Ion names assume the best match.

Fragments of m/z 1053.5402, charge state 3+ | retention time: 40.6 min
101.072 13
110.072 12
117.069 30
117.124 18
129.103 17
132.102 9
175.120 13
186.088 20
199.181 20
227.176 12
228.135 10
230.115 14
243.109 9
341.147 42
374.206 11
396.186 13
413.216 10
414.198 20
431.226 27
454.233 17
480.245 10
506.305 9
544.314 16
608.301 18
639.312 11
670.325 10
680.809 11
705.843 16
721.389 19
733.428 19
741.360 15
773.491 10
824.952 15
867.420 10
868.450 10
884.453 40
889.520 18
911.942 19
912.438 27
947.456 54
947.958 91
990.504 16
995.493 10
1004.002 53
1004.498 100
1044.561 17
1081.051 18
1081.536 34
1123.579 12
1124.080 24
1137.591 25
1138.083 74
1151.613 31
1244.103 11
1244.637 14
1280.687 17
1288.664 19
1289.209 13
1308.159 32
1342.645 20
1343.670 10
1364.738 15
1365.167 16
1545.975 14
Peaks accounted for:
1004.498: b19++ iso1
947.958: b18++ iso1
1138.083: b22++ iso1
947.456: b18++
1004.002: b19++
341.147: int(PDQ)
884.453: y9
1151.613: y12
431.226: y5
912.438: b17++ iso1
1137.591: b22++
414.198: y5-NH3
199.181: a2
911.942: b17++
1081.051: b21++
454.233: int(LPDQ)
544.314: y6
101.072: imm. Q
227.176: b2
110.072: imm. H
639.312: int(PDQIGQ)
374.206: y4
228.135: y3-H2O
995.493: y20++
480.245: int(PGLPD)
867.420: y9-NH3
243.109: int(GQG)
132.102: y1
Peptide matches:
#1 ILGSYPVGPHFDMAAHEALPGLPDQIGQGGL at M+1: fairly high
Mods: none; Calculated monoisotopic mass: 3156.5703 Da; Intensity explained: 57%; Backbone bonds with an ion: 11 of 30

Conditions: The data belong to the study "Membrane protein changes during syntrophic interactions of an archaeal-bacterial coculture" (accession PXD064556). Organisms in this study: Nitratidesulfovibrio vulgaris str. Hildenborough and Methanococcus maripaludis S2. Proteins were cut into peptides with trypsin. MS instrument: Orbitrap Exploris 480 | fragmentation: HCD.